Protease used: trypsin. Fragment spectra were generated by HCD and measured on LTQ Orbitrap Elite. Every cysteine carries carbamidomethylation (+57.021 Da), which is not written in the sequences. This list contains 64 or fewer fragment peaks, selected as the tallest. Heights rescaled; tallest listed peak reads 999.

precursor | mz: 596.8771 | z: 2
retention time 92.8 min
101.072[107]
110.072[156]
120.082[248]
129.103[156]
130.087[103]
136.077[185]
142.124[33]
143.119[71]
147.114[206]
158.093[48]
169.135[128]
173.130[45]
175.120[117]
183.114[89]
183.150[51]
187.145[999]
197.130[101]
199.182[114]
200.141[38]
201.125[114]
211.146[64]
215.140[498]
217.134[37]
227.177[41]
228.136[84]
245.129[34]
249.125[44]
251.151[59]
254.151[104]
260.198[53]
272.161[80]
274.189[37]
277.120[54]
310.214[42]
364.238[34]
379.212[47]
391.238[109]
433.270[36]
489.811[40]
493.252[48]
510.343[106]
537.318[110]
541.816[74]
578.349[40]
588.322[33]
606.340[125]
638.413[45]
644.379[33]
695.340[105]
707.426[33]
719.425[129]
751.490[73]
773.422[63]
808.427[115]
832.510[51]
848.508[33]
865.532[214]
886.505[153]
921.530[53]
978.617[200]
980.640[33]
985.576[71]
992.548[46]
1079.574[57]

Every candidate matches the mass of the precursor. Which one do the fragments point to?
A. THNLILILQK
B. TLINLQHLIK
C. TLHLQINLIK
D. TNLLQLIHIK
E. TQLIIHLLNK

The answer is TLINLQHLIK, option B.

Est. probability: 99%
Annotated peaks: 101.072 is imm(Q), 110.072 is imm(H), 129.103 is y1-H2O, 130.087 is y1-NH3, 147.114 is y1, 187.145 is a2, 197.130 is b2-H2O, 199.182 is LI-CO internal, 200.141 is IN-CO internal, 215.140 is b2, 227.177 is LI internal, 228.136 is IN internal, 251.151 is HL internal, 260.198 is y2, 310.214 is b3-H2O, 364.238 is HLI internal, 379.212 is LQH internal, 433.270 is y7^2+, 489.811 is y8^2+, 493.252 is NLQH internal, 510.343 is y4, 751.490 is y6, 848.508 is y7-NH3, 865.532 is y7, 978.617 is y8
Likely co-fragmented peptide: ISALIYEEVR, 2+, precursor 596.84. Ions: 175.120 is y1, 201.125 is b2, 272.161 is b3, 274.189 is y2, 695.340 is y5, 808.427 is y6, 992.548 is y8, 1079.574 is y9